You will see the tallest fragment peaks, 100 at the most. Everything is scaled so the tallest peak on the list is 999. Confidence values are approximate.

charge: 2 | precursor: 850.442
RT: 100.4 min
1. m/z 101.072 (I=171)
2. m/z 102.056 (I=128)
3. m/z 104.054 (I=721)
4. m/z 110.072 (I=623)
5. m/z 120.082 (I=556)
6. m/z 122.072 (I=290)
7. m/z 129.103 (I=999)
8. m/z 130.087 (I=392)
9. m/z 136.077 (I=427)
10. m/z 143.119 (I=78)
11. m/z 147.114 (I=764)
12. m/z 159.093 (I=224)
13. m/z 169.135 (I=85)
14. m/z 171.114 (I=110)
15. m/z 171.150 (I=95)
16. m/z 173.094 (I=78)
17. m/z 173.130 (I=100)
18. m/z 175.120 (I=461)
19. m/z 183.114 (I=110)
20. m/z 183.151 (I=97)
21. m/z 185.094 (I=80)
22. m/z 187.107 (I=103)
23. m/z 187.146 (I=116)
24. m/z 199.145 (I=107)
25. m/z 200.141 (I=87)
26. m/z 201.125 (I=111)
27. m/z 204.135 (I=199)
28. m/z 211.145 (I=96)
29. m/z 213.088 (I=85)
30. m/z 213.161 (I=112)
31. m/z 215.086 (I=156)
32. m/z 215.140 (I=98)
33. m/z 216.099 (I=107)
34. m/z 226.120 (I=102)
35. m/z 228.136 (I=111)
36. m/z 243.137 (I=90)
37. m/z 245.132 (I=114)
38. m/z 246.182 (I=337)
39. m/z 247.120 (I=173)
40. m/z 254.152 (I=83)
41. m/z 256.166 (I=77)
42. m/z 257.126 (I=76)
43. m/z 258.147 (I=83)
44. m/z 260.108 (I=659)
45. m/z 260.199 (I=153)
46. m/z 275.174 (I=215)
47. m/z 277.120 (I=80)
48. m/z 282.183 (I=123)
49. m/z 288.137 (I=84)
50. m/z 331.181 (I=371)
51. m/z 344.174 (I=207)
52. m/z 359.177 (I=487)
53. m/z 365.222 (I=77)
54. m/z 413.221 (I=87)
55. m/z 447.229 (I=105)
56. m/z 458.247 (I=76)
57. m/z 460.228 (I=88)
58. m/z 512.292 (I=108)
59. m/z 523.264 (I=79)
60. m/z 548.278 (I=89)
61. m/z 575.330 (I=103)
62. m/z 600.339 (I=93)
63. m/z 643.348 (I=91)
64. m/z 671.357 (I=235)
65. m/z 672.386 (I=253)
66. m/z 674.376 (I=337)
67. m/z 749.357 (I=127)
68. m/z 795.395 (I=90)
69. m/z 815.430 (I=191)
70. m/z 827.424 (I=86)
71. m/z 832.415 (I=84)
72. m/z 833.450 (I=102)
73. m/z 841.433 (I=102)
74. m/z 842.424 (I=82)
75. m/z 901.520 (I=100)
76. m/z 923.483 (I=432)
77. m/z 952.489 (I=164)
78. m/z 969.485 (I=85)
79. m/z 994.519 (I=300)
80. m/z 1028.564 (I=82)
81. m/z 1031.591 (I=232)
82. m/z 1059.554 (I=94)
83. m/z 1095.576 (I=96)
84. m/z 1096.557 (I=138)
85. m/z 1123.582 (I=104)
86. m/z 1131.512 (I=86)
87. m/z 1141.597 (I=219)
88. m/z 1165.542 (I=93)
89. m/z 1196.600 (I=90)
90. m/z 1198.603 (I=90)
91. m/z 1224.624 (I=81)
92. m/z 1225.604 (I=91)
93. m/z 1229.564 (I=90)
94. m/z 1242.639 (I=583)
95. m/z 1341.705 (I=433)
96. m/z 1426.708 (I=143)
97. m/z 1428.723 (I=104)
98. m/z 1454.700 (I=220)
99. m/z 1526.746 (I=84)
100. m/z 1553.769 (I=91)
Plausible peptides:
* AGMVVTFAPAGVTTEVK and a sodium ion in place of a proton (+21.982 Da), position not fixed by the fragments - 90%
Species: Candida albicans | Observed mass: 1698.869 Da
Matched peaks: a2 at 101.072 | imm M at 104.054 | imm F at 120.082 | y1-H2O at 129.103 | y1-NH3 at 130.087 | y1 at 147.114 | internal-PAG at 226.120 | internal-AGV at 228.136 | y2 at 246.182 | internal-GVT at 258.147 | b3 at 260.108 | internal-GMV at 288.137 | a4 at 331.181 | b4 at 359.177 | b5 at 458.247 | y13^2+ at 671.357 | prec-H2O^2+ at 841.433 | y9 at 923.483 | y10 at 994.519 | y11-H2O at 1123.582 | y11 at 1141.597 | y12-H2O at 1224.624 | y12-NH3 at 1225.604 | y12 at 1242.639 | y13 at 1341.705 | a15 at 1426.708 | b15 at 1454.700 | b16 at 1553.769

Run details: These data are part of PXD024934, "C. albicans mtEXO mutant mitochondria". The sample was prepared from Candida albicans. The sample was digested using trypsin. The peptide ions were fragmented by HCD; the mass spectrometer was LTQ Orbitrap Elite.